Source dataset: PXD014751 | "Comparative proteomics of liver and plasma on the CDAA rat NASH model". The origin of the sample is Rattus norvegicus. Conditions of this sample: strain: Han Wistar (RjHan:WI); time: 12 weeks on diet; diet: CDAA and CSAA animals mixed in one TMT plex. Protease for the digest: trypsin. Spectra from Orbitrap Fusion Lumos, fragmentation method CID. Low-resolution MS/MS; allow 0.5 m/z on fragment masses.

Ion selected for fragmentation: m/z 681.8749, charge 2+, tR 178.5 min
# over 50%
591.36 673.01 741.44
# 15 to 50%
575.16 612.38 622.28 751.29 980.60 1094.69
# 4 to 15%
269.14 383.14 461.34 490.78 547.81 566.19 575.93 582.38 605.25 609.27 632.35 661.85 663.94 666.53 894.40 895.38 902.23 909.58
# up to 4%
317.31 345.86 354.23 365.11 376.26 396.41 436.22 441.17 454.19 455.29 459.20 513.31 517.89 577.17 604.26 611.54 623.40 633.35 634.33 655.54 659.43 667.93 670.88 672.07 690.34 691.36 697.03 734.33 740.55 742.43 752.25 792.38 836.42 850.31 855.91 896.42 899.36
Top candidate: (tmt)-GLLVEPAANSY
Probability correct: 0.99
Other contenders: none close
Calculated monoisotopic mass: 1361.7394 Da; Precursor mass error: -3.0 ppm; Share of listed intensity explained: 55%; Bond coverage: 6 of 10; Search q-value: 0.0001; Protein's organism: Rattus norvegicus; Observed mass: 1361.735 Da; Termini: one end was not made by the enzyme
Fragment matches:
m/z 269.14: y2
m/z 383.14: y3
m/z 454.19: y4
m/z 622.28: y6
m/z 751.29: y7
m/z 850.31: y8
m/z 513.31: b3
m/z 612.38: b4
m/z 741.44: b5
m/z 909.58: b7
m/z 980.60: b8
m/z 1094.69: b9
m/z 365.11: y3-18
m/z 436.22: y4-18
m/z 604.26: y6-18
m/z 605.25: y6-17
m/z 673.01: p-18(2+)
m/z 623.40: y6+i
m/z 742.43: b5+i
m/z 752.25: y7+i